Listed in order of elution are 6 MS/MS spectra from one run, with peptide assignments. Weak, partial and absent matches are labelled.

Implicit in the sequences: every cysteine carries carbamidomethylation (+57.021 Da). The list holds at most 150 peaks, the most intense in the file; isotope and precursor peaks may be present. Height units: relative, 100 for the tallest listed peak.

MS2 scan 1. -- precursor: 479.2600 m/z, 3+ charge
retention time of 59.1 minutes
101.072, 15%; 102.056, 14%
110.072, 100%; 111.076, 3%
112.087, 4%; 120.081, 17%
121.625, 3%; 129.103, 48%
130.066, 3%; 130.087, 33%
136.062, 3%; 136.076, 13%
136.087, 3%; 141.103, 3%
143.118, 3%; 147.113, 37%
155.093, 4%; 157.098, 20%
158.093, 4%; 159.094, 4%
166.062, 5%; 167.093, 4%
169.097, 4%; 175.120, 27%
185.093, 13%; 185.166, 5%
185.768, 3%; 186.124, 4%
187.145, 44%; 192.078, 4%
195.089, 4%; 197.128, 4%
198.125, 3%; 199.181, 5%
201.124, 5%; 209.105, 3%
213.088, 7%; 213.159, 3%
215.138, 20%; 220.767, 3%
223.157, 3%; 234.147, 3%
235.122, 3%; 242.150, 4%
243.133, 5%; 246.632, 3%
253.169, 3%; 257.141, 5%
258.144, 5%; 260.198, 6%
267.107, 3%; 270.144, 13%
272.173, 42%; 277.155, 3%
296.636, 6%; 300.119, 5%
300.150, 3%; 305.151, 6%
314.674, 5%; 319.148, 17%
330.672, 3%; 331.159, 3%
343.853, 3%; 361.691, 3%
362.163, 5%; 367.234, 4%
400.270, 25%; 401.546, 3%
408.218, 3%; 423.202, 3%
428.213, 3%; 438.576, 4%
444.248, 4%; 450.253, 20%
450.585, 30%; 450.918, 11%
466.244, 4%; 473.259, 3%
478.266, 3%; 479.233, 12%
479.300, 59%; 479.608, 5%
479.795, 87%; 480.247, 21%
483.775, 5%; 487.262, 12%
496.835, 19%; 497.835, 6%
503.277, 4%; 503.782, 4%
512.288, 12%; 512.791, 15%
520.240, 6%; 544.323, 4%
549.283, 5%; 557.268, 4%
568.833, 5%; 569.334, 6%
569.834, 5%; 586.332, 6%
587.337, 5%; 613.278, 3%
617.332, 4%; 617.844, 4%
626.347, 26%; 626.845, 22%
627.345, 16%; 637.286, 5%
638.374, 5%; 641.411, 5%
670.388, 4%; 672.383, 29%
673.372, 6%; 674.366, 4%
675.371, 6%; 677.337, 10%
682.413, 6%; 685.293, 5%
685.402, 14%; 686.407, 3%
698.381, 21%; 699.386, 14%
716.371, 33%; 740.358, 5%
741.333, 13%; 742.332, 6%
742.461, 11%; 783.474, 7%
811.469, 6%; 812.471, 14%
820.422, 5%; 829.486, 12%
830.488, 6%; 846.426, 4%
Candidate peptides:
1) SPDLGHSTQIPRK - 99%
Modifications: none
Matched intensity: 38%
Annotation: 147.113 y1, 400.270 y3, 641.411 y5, 742.461 y6, 829.486 y7, 483.775 y8^2+, 512.288 y9^2+, 568.833 y10^2+, 626.347 y11^2+, 450.253 y12^3+, 185.093 b2, 300.119 b3, 129.103 y1-H2O, 130.087 y1-NH3, 812.471 y7-NH3, 503.782 y9-NH3^2+, 617.332 y11-H2O^2+, 157.098 a2, 473.259 prec-H2O^3+, 423.202 DLGH internal, 101.072 Q immonium, 110.072 H immonium, 112.087 R-NH3 immonium, 111.076 H immonium isotope, 450.585 y12^3+ isotope, 450.918 y12^3+ 2nd isotope, 512.791 y9^2+ isotope, 569.334 y10^2+ isotope, 569.834 y10^2+ 2nd isotope, 626.845 y11^2+ isotope, 627.345 y11^2+ 2nd isotope, 830.488 y7 isotope

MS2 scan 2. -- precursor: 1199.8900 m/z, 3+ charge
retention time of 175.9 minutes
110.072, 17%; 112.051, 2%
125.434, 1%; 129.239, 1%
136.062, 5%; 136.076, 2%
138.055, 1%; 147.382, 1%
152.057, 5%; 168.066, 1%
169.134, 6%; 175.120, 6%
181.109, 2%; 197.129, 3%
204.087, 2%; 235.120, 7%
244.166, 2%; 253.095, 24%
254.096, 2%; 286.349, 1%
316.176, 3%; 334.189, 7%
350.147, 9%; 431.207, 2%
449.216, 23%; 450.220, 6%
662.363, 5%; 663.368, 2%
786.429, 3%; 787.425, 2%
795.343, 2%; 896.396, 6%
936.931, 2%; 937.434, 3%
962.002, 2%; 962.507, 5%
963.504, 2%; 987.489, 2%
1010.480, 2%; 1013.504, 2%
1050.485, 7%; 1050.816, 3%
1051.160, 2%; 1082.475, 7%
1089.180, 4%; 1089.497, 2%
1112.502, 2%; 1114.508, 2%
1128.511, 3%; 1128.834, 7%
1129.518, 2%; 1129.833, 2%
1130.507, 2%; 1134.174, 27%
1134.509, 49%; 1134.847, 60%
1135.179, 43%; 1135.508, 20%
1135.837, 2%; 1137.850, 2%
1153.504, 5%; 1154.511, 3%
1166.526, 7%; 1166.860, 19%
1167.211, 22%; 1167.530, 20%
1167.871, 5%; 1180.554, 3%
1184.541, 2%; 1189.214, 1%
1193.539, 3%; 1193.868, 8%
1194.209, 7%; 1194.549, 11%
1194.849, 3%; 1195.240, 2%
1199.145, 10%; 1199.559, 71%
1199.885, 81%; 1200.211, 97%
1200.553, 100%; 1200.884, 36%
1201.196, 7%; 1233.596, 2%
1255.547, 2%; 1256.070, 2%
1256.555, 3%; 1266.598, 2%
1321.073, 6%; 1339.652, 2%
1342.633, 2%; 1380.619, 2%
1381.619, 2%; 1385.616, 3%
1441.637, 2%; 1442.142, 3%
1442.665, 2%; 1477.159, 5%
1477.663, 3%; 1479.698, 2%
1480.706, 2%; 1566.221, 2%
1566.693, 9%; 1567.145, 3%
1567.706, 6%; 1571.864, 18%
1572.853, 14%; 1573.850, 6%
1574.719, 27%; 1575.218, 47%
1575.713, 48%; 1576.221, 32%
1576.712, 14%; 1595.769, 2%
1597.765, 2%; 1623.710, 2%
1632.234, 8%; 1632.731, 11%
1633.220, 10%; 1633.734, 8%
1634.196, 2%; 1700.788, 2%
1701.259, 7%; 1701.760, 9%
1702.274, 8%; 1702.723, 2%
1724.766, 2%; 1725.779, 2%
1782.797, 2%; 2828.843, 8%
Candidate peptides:
1) VPHDPVALEEHFRDDDEGPVSNQGYMPYLNR via the M+1 peak - 75%
2) VPHDPVALEEHFRDDDEGPVSN(deam)QGYMPYLNR - 5%
3) VPHDPVALEEHFRDDDEGPVSNQ(deam)GYMPYLNR - 5%
Annotation for the first candidate: 175.120 y1, 662.363 y5, 1013.504 y8, 1342.633 y11, 1595.769 y14, 1574.719 y27^2+, 1632.234 y28^2+, 1700.788 y29^2+, 197.129 b2, 334.189 b3, 449.216 b4, 936.931 b16^2+, 1566.221 y27-NH3^2+, 1623.710 y28-NH3^2+, 316.176 b3-H2O, 431.207 b4-H2O, 169.134 a2, 1193.539 prec-H2O^3+, 1193.868 prec-NH3^3+, 1199.559 prec^3+, 350.147 PHD internal, 110.072 H immonium, 136.076 Y immonium, 450.220 b4 isotope, 663.368 y5 isotope, 937.434 b16^2+ isotope, 1194.209 prec-NH3^3+ isotope, 1194.549 prec-NH3^3+ 2nd isotope, 1199.885 prec^3+ isotope, 1200.211 prec^3+ 2nd isotope, 1200.553 prec^3+ 3rd isotope, 1575.218 y27^2+ isotope, 1575.713 y27^2+ 2nd isotope, 1576.221 y27^2+ 3rd isotope, 1632.731 y28^2+ isotope, 1633.220 y28^2+ 2nd isotope, 1633.734 y28^2+ 3rd isotope

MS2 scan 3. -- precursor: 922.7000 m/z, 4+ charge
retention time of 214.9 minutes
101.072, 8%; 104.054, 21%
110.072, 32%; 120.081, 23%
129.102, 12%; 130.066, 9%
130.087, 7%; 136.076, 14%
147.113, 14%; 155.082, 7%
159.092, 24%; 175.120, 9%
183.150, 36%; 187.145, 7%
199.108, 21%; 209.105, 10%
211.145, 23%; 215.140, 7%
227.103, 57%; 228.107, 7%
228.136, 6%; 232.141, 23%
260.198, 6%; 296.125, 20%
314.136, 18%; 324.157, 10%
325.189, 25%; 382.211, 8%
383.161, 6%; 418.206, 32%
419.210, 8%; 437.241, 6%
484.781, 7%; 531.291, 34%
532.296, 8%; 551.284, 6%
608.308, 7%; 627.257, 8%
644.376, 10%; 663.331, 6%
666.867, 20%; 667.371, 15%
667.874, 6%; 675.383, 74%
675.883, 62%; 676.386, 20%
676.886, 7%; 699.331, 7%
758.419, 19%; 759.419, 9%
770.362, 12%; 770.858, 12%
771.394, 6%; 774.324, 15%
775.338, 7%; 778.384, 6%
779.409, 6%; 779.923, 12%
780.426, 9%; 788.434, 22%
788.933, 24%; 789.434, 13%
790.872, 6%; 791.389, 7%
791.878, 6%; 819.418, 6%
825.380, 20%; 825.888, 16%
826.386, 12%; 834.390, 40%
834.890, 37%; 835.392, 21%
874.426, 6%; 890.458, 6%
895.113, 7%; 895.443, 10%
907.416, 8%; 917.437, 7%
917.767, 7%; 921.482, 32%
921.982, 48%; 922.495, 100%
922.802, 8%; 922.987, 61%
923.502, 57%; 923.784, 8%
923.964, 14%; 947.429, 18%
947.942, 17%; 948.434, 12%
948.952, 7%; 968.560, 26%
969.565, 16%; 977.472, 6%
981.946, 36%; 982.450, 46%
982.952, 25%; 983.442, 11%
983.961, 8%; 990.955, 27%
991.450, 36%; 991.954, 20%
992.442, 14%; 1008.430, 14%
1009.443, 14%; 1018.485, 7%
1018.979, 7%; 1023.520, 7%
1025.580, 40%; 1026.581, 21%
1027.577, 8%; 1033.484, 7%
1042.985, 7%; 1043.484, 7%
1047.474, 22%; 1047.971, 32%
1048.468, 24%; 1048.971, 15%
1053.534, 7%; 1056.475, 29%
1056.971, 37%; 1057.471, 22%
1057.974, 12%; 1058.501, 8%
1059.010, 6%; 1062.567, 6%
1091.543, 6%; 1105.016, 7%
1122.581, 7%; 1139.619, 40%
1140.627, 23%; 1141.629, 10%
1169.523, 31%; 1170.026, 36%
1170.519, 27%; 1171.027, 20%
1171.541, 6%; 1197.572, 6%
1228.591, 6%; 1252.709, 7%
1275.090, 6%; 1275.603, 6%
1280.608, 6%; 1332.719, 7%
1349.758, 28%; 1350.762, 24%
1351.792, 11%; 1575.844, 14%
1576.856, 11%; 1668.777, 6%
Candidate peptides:
1) MTEQHFPHPIQSFSPESMPEPLNGPINILGEGR via the M+1 peak - 90%
Modifications: none
Matched intensity: 68%
Annotation: 175.120 y1, 232.141 y2, 418.206 y4, 531.291 y5, 644.376 y6, 758.419 y7, 968.560 y9, 484.781 y9^2+, 1025.580 y10, 1139.619 y11, 1252.709 y12, 1349.758 y13, 675.383 y13^2+, 1575.844 y15, 788.434 y15^2+, 627.257 b5, 314.136 b5^2+, 774.324 b6, 1008.430 b8, 790.872 b13^2+, 834.390 b14^2+, 947.429 b16^2+, 990.955 b17^2+, 1056.475 b18^2+, 1169.523 b20^2+, 1332.719 y13-NH3, 666.867 y13-NH3^2+, 779.923 y15-NH3^2+, 825.380 b14-H2O^2+, 981.946 b17-H2O^2+, 1047.474 b18-H2O^2+, 1047.971 b18-NH3^2+, 155.082 GP internal, 183.150 PI-CO internal, 199.108 PE-CO internal, 211.145 PI internal, 227.103 PE internal, 228.136 LN internal, 324.157 PEP internal, 325.189 PLN internal, 382.211 PLNG internal, 437.241 PEPL internal, 551.284 PEPLN internal, 608.308 PEPLNG internal, 101.072 Q immonium, 104.054 M immonium, 110.072 H immonium, 120.081 F immonium, 228.107 PE internal isotope, 419.210 y4 isotope, 532.296 y5 isotope, 667.371 y13-NH3^2+ isotope, 667.874 y13-NH3^2+ 2nd isotope, 675.883 y13^2+ isotope, 676.386 y13^2+ 2nd isotope, 676.886 y13^2+ 3rd isotope, 759.419 y7 isotope, 780.426 y15-NH3^2+ isotope, 788.933 y15^2+ isotope, 789.434 y15^2+ 2nd isotope, 825.888 b14-H2O^2+ isotope, 826.386 b14-H2O^2+ 2nd isotope, 834.890 b14^2+ isotope, 835.392 b14^2+ 2nd isotope, 969.565 y9 isotope, 982.450 b17-H2O^2+ isotope, 982.952 b17-H2O^2+ 2nd isotope, 991.450 b17^2+ isotope, 991.954 b17^2+ 2nd isotope, 1026.581 y10 isotope, 1027.577 y10 2nd isotope, 1048.468 b18-NH3^2+ isotope, 1048.971 b18-NH3^2+ 2nd isotope, 1056.971 b18^2+ isotope, 1057.471 b18^2+ 2nd isotope, 1057.974 b18^2+ 3rd isotope, 1140.627 y11 isotope, 1141.629 y11 2nd isotope, 1170.026 b20^2+ isotope, 1170.519 b20^2+ 2nd isotope, 1171.027 b20^2+ 3rd isotope, 1350.762 y13 isotope, 1576.856 y15 isotope

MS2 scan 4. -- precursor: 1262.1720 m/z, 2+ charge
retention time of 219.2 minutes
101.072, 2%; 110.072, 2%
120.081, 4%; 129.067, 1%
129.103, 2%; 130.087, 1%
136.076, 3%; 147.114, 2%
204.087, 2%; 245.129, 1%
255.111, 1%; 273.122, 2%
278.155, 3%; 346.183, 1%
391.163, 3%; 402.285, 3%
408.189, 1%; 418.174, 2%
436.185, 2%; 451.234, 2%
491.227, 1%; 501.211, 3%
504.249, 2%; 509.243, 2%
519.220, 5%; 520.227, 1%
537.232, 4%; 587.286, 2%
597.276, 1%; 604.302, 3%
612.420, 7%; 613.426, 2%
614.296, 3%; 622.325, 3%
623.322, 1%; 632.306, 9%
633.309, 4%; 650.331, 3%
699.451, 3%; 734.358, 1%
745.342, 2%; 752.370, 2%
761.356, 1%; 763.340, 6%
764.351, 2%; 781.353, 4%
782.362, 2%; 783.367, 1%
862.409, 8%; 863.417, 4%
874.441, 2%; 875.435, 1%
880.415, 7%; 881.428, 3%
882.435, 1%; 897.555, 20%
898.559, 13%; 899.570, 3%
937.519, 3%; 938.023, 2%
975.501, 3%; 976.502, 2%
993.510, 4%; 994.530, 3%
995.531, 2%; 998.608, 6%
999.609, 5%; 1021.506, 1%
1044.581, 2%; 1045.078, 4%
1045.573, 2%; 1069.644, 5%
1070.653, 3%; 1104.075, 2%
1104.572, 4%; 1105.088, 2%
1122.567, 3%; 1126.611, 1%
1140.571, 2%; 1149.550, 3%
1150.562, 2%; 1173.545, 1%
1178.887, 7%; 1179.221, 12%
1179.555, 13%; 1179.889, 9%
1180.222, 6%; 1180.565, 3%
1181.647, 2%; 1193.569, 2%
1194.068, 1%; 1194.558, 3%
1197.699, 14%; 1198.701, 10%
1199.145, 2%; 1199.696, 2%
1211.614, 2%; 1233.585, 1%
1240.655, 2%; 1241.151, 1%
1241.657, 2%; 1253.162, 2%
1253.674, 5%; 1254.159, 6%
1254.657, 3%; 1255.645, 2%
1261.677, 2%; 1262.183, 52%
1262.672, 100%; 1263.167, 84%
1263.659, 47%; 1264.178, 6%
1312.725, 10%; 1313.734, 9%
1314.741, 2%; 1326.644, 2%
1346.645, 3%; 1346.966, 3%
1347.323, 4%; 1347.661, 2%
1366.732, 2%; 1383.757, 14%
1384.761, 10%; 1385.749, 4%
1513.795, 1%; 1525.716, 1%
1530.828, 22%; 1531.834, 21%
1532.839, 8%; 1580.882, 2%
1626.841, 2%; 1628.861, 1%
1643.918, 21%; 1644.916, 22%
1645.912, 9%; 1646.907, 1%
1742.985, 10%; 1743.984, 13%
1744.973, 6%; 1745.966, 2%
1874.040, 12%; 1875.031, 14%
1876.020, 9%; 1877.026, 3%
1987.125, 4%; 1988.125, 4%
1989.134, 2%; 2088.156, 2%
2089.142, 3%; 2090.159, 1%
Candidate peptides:
1) GAGSYTIMVLFADQATPTSPIRVK - 99%
Modifications: none
Matched intensity: 49%
Annotation: 147.114 y1, 402.285 y3, 612.420 y5, 699.451 y6, 897.555 y8, 998.608 y9, 1069.644 y10, 1197.699 y11, 1312.725 y12, 1383.757 y13, 1530.828 y14, 1643.918 y15, 1742.985 y16, 1874.040 y17, 937.519 y17^2+, 1987.125 y18, 2088.156 y19, 1044.581 y19^2+, 129.067 b2, 273.122 b4, 436.185 b5, 537.232 b6, 781.353 b8, 880.415 b9, 993.510 b10, 1140.571 b11, 1211.614 b12, 1326.644 b13, 129.103 y1-H2O, 130.087 y1-NH3, 1366.732 y13-NH3, 1513.795 y14-NH3, 255.111 b4-H2O, 418.174 b5-H2O, 519.220 b6-H2O, 632.306 b7-H2O, 763.340 b8-H2O, 862.409 b9-H2O, 975.501 b10-H2O, 1122.567 b11-H2O, 101.072 a2, 408.189 a5, 1253.162 prec-H2O^2+, 1253.674 prec-NH3^2+, 346.183 TIM internal, 509.243 YTIM internal, 120.081 F immonium, 136.076 Y immonium, 520.227 b6-H2O isotope, 613.426 y5 isotope, 633.309 b7-H2O isotope, 782.362 b8 isotope, 783.367 b8 2nd isotope, 863.417 b9-H2O isotope, 898.559 y8 isotope, 938.023 y17^2+ isotope, 976.502 b10-H2O isotope, 999.609 y9 isotope, 1045.078 y19^2+ isotope, 1045.573 y19^2+ 2nd isotope, 1070.653 y10 isotope, 1198.701 y11 isotope, 1199.696 y11 2nd isotope, 1313.734 y12 isotope, 1314.741 y12 2nd isotope, 1384.761 y13 isotope, 1531.834 y14 isotope, 1532.839 y14 2nd isotope, 1644.916 y15 isotope, 1645.912 y15 2nd isotope, 1646.907 y15 3rd isotope, 1743.984 y16 isotope, 1744.973 y16 2nd isotope, 1745.966 y16 3rd isotope, 1875.031 y17 isotope, 1876.020 y17 2nd isotope, 1877.026 y17 3rd isotope, 1988.125 y18 isotope, 1989.134 y18 2nd isotope, 2089.142 y19 isotope, 2090.159 y19 2nd isotope

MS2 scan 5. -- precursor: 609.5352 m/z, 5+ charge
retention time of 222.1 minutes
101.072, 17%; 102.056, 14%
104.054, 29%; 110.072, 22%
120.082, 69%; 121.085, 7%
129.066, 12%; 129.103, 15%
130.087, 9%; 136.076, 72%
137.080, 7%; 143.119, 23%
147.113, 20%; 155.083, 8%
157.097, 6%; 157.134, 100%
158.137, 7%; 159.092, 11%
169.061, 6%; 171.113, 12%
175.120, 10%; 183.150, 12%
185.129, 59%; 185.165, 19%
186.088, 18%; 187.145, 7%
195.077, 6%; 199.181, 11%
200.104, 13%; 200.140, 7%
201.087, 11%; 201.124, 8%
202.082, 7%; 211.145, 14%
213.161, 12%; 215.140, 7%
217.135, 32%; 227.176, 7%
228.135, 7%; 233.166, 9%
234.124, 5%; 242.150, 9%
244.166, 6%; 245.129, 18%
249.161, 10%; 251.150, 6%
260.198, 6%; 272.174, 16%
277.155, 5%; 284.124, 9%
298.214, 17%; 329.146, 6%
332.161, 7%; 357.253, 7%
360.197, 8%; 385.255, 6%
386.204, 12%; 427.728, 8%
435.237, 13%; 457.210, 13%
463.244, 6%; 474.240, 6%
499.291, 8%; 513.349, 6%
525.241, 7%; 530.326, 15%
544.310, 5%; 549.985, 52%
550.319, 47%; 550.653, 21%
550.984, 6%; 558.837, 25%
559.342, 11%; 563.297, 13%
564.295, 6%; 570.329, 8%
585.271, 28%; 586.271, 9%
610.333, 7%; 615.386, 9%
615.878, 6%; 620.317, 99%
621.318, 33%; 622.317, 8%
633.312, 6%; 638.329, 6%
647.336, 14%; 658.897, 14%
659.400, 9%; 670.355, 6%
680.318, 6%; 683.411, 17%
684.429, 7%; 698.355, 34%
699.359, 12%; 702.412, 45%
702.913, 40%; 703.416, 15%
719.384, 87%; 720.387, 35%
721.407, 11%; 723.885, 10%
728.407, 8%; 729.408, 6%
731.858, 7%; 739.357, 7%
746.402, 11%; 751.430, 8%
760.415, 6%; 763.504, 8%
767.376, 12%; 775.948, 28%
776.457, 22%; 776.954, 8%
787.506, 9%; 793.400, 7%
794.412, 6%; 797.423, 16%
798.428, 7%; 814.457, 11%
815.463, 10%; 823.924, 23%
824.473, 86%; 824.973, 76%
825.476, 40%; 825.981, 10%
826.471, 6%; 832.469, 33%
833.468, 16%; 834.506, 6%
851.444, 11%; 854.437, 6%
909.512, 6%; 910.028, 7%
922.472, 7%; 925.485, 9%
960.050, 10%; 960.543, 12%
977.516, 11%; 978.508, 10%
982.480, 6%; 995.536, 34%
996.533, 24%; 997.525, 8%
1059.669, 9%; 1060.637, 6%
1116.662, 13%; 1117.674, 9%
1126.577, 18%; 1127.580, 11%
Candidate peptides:
1) PIMDQLVGAAETGIPFSSLGPQAHLRPLK - 99%
Modifications: none
Matched intensity: 41%
Annotation: 147.113 y1, 260.198 y2, 357.253 y3, 513.349 y4, 763.504 y6, 530.326 y9^2+, 1116.662 y10, 558.837 y10^2+, 615.386 y11^2+, 658.897 y12^2+, 702.412 y13^2+, 775.948 y14^2+, 824.473 y15^2+, 549.985 y15^3+, 960.050 y18^2+, 211.145 b2, 457.210 b4, 585.271 b5, 698.355 b6, 797.423 b7, 925.485 b9, 129.103 y1-H2O, 130.087 y1-NH3, 978.508 b10-H2O, 183.150 a2, 200.104 GAA internal, 228.135 VGA internal, 329.146 GAAE internal, 332.161 PFS internal, 101.072 Q immonium, 102.056 E immonium, 104.054 M immonium, 110.072 H immonium, 120.082 F immonium, 121.085 F immonium isotope, 550.319 y15^3+ isotope, 550.653 y15^3+ 2nd isotope, 550.984 y15^3+ 3rd isotope, 559.342 y10^2+ isotope, 586.271 b5 isotope, 659.400 y12^2+ isotope, 699.359 b6 isotope, 702.913 y13^2+ isotope, 703.416 y13^2+ 2nd isotope, 798.428 b7 isotope, 824.973 y15^2+ isotope, 825.476 y15^2+ 2nd isotope, 825.981 y15^2+ 3rd isotope, 1117.674 y10 isotope

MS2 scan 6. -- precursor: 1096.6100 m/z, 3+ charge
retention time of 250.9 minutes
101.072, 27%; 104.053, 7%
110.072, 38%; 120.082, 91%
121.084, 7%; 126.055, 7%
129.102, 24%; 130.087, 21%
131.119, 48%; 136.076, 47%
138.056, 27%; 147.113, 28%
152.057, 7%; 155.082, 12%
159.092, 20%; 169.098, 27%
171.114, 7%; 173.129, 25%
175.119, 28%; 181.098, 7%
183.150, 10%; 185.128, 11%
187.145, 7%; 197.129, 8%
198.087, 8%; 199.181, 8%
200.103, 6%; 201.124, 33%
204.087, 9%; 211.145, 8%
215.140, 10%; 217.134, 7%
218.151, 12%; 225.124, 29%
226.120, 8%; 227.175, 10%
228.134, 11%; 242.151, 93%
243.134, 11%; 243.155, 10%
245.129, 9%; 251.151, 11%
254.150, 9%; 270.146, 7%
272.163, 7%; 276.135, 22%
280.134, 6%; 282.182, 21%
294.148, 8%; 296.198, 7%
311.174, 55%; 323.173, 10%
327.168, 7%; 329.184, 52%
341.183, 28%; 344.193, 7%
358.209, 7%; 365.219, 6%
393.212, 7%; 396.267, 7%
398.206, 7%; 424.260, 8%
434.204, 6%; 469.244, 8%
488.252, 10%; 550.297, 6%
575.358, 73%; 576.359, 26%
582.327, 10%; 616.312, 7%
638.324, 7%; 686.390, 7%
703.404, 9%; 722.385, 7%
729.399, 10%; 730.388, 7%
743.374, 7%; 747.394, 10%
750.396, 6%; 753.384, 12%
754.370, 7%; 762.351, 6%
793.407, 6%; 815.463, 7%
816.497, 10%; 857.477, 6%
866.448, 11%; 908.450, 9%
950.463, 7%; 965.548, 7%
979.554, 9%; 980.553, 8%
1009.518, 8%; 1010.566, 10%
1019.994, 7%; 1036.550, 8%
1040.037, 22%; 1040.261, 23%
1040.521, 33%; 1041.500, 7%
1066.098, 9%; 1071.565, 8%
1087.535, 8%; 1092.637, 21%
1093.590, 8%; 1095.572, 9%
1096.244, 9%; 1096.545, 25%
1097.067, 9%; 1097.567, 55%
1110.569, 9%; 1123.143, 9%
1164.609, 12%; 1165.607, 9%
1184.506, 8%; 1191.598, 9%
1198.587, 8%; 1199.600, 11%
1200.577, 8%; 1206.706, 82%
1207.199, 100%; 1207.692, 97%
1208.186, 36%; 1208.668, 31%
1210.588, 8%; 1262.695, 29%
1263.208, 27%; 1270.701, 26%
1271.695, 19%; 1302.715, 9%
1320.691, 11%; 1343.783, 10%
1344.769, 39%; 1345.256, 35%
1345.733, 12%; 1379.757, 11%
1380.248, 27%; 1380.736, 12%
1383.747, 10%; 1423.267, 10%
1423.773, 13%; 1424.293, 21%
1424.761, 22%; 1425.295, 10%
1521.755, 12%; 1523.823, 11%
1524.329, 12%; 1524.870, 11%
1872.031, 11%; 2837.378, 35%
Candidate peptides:
1) LQSLSAFQ(deam)PALLFSALEQHILYLQPFLAK - 80%
2) LQSLSAFQPALLFSALEQHILYLQPFLAK via the M+1 peak - 20%
Annotation for the first candidate: 147.113 y1, 218.151 y2, 575.358 y5, 703.404 y6, 816.497 y7, 979.554 y8, 1092.637 y9, 1066.098 y18^2+, 1206.706 y21^2+, 1344.769 y23^2+, 1380.248 y24^2+, 1523.823 y27^2+, 242.151 b2, 329.184 b3, 747.394 b7, 1270.701 b12, 129.102 y1-H2O, 130.087 y1-NH3, 201.124 y2-NH3, 686.390 y6-NH3, 1262.695 y22-NH3^2+, 225.124 b2-NH3, 311.174 b3-H2O, 424.260 b4-H2O, 582.327 b6-H2O, 729.399 b7-H2O, 730.388 b7-NH3, 169.098 PA internal, 185.128 AL internal, 199.181 LL-CO internal, 215.140 LE-CO internal, 217.134 PF-CO internal, 226.120 QP internal, 227.175 LL internal, 243.134 LE internal, 245.129 PF internal, 251.151 HI internal, 282.182 PAL internal, 358.209 PFL internal, 101.072 Q immonium, 110.072 H immonium, 120.082 F immonium, 136.076 Y immonium, 121.084 F immonium isotope, 243.155 b2 isotope, 576.359 y5 isotope, 980.553 y8 isotope, 1207.199 y21^2+ isotope, 1207.692 y21^2+ 2nd isotope, 1208.186 y21^2+ 3rd isotope, 1271.695 b12 isotope, 1524.329 y27^2+ isotope

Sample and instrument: Material from Homo sapiens was analysed. The sample: material: cells; extract: HLA class I bound peptides (immunoprecipitation); fraction: SCX fraction 3. Method used for fragmentation: HCD.